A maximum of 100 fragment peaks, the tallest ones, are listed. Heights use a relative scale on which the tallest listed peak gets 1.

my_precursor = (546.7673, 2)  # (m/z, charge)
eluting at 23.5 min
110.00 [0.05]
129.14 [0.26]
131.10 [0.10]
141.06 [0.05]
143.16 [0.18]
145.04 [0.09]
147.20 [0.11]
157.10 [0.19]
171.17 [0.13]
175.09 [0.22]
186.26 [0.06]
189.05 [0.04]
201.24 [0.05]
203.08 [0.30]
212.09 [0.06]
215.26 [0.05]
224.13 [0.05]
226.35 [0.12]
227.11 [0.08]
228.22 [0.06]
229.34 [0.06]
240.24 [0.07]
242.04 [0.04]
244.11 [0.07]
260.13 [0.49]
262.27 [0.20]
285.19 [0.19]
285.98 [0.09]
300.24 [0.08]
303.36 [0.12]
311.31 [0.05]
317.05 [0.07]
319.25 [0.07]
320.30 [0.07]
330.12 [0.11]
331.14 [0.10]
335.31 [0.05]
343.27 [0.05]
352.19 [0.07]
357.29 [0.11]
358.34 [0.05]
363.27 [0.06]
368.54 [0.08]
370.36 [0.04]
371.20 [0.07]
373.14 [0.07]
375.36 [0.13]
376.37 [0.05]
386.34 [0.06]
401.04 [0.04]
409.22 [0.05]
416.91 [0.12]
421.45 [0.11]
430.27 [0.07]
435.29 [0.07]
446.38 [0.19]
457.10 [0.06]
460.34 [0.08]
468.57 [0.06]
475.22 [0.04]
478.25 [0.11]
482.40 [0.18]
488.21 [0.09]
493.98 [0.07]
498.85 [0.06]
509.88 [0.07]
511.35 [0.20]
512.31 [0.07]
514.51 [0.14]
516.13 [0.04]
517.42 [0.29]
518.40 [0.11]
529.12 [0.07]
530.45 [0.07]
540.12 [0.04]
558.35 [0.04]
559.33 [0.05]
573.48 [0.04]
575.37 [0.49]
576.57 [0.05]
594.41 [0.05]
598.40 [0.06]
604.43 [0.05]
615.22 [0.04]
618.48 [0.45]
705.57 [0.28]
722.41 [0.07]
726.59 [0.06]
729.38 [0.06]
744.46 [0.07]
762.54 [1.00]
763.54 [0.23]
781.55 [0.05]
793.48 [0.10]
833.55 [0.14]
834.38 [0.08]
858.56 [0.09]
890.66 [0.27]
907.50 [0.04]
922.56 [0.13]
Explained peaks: a2+ or y1+ 175.09; b2+ 203.08; b3+ 260.13; y2+ 262.27; y3-H2O+ 357.29; y3+ 375.36; y4+ 446.38; b6+ 475.22; y5+ 517.42; y5+ isotope 518.40; b7-H2O+ 558.35; y6+ 618.48; y7+ 705.57; y8-H2O+ 744.46; y8+ 762.54; y8+ isotope 763.54; y9+ 833.55; y9+ isotope 834.38; y10+ 890.66
Rank 1: SDGAGSTAALSR (prob. 99%)
Modifications: none | Chemical formula: C42H73N15O19 | Calculated mass: 1091.5207 Da | Matched intensity: 40% | Measured neutral mass: 1091.520 Da | Residues the ladder does not order: S1-D2, S11-R12

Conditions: Material from Deinococcus radiodurans R1 = ATCC 13939 = DSM 20539 was analysed. The study searches for proteins in Deinococcus radiodurans that preferentially bind RNA carrying the oxidative lesion 8-oxoG. Whole-cell lysates were pulled down with biotinylated RNA oligonucleotides carrying 8-oxoG or unmodified guanine, and the bound proteins were identified by LC-MS/MS and compared between the two baits. Conditions of this sample: strain: R1 (ATCC 13939); material: whole-cell lysate; genotype: wild type; treatment: 8-oxoG-modified RNA bait; medium: TGY; time: harvested at OD600 0.8; extract: RNA affinity pull-down eluate. The protease here was trypsin. Fragmentation type: HCD. Low-resolution MS/MS; allow 0.5 m/z on fragment masses.